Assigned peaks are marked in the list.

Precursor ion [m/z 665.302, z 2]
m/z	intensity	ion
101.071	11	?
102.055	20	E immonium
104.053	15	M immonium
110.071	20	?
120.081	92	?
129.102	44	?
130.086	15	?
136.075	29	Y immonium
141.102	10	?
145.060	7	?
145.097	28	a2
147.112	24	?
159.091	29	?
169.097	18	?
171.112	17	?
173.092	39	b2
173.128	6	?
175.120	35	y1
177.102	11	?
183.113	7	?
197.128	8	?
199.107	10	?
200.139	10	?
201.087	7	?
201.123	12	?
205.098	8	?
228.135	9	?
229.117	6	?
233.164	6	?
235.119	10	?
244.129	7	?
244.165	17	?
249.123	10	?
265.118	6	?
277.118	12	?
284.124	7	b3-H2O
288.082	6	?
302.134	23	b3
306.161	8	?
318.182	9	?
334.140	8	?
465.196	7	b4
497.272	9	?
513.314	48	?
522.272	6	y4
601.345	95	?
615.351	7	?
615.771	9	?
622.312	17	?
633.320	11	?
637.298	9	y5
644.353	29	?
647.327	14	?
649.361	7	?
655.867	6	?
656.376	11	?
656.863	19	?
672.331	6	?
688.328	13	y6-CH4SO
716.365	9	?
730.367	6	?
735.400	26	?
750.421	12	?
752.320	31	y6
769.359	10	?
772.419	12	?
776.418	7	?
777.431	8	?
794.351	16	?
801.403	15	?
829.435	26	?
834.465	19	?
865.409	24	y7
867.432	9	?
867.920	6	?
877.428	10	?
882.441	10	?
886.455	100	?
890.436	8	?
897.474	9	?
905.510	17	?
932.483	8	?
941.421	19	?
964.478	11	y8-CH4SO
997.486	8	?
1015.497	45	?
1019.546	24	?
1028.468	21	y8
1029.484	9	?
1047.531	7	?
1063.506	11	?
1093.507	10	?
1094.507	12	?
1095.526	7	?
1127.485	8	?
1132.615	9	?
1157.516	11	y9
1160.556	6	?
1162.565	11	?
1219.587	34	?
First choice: TAEYIDDIM[+15.9949]SR
Match probability: 99%
Modifications: oxidation on M9
Elemental formula: C55H88N14O22S
Monoisotopic mass: 1328.5918 Da
Explained intensity: 20%
Likely co-fragmented peptide: TPLNAVISATTSR/2 at m/z 665.87, with 199.11 = b2, 497.27 = b5, 622.31 = y6, 735.40 = y7, 834.47 = y8, 905.51 = y9, 1019.55 = y10

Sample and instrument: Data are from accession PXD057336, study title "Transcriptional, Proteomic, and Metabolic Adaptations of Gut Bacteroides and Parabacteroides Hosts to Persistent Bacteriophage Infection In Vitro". Enzyme used for proteolysis: trypsin. Instrument and fragmentation method: Orbitrap Exploris 480, HCD.